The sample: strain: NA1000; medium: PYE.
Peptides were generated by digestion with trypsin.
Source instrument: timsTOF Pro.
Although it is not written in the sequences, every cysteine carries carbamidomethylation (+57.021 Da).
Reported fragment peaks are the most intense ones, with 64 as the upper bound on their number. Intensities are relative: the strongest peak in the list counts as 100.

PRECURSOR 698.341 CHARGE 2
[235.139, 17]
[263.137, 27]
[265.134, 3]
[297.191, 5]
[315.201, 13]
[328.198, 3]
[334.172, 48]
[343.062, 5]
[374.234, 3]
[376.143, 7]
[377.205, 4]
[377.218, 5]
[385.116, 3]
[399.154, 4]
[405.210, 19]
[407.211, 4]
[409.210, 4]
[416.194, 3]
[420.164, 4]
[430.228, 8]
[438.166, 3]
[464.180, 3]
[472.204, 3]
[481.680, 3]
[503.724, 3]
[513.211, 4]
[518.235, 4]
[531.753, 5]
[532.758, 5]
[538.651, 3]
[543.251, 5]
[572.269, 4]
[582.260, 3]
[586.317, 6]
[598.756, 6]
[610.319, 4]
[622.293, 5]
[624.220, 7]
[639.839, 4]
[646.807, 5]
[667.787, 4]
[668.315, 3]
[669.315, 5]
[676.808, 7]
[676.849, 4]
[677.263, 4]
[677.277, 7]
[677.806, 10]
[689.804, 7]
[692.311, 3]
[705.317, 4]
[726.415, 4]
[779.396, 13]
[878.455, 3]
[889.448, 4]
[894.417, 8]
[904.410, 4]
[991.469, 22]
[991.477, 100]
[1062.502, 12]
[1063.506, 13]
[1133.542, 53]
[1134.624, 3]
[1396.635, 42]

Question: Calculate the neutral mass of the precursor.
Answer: Subtract 1.00728 from the m/z and multiply the result by 2: 1394.667 Da.

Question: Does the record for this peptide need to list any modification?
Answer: No modifications to list.

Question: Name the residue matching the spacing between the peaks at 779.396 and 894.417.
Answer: The difference is 115.021, which corresponds to aspartate (D), residue mass 115.027.

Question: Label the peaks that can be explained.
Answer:
- 315.201: y(3)
- 430.228: y(4)
- 779.396: y(7)
- 894.417: y(8)
- 991.477: y(9)
- 1062.502: y(10)
- 531.753: y(10)++
- 1133.542: y(11)
- 263.137: b(2)
- 334.172: b(3)
- 405.210: b(4)
- 297.191: y(3)-H2O
- 235.139: a(2)
- 377.218: a(4)
- 677.277: int(PDYSVD)
- 1063.506: y(10) iso1

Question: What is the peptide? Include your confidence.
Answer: YVAAPDYSVDPAK
Reliability: 0.99